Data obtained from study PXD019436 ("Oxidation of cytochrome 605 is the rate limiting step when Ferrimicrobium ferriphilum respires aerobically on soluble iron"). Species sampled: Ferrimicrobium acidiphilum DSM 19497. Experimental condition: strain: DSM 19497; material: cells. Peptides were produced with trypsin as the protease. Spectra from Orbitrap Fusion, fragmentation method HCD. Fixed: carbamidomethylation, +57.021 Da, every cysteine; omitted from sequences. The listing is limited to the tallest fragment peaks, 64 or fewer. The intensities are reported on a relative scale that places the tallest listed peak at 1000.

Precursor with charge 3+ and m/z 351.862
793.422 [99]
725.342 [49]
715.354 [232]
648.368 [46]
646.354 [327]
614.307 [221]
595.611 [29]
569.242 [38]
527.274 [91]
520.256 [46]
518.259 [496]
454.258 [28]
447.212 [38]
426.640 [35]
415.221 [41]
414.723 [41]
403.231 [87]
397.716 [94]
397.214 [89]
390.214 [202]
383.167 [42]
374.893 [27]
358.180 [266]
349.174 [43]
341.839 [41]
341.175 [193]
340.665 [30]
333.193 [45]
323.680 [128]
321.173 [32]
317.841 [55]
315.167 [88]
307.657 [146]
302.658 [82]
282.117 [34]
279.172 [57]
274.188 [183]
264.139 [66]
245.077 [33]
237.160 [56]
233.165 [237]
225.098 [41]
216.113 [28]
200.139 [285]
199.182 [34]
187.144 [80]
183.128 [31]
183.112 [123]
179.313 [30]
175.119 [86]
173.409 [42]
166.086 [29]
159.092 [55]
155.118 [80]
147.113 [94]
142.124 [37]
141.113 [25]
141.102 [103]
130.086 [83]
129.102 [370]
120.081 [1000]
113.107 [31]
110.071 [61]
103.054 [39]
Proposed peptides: {"FLFKDEVR": "99%"}
Molecular formula: C50H76N12O13 | Explained intensity: 44% | Backbone bonds with an ion: 6 of 7 | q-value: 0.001 | Organism: Ferrimicrobium acidiphilum | Order not fixed by the main ion series: F1-L2
Peak identities:
793.422 [99] "y6"
725.342 [49] "unassigned"
715.354 [232] "unassigned"
648.368 [46] "unassigned"
646.354 [327] "y5"
614.307 [221] "unassigned"
595.611 [29] "unassigned"
569.242 [38] "unassigned"
527.274 [91] "unassigned"
520.256 [46] "unassigned"
518.259 [496] "y4"
454.258 [28] "unassigned"
447.212 [38] "unassigned"
426.640 [35] "unassigned"
415.221 [41] "unassigned"
414.723 [41] "unassigned"
403.231 [87] "y3"
397.716 [94] "unassigned"
397.214 [89] "y6 2+"
390.214 [202] "b3-H2O"
383.167 [42] "unassigned"
374.893 [27] "unassigned"
358.180 [266] "unassigned"
349.174 [43] "unassigned"
341.839 [41] "unassigned"
341.175 [193] "unassigned"
340.665 [30] "unassigned"
333.193 [45] "unassigned"
323.680 [128] "y5 2+"
321.173 [32] "unassigned"
317.841 [55] "unassigned"
315.167 [88] "y5-NH3 2+"
307.657 [146] "unassigned"
302.658 [82] "unassigned"
282.117 [34] "unassigned"
279.172 [57] "unassigned"
274.188 [183] "y2"
264.139 [66] "unassigned"
245.077 [33] "internal DE"
237.160 [56] "unassigned"
233.165 [237] "a2"
225.098 [41] "unassigned"
216.113 [28] "unassigned"
200.139 [285] "unassigned"
199.182 [34] "unassigned"
187.144 [80] "unassigned"
183.128 [31] "unassigned"
183.112 [123] "unassigned"
179.313 [30] "unassigned"
175.119 [86] "y1"
173.409 [42] "unassigned"
166.086 [29] "unassigned"
159.092 [55] "unassigned"
155.118 [80] "unassigned"
147.113 [94] "unassigned"
142.124 [37] "unassigned"
141.113 [25] "unassigned"
141.102 [103] "unassigned"
130.086 [83] "unassigned"
129.102 [370] "unassigned"
120.081 [1000] "imm. F"
113.107 [31] "unassigned"
110.071 [61] "unassigned"
103.054 [39] "unassigned"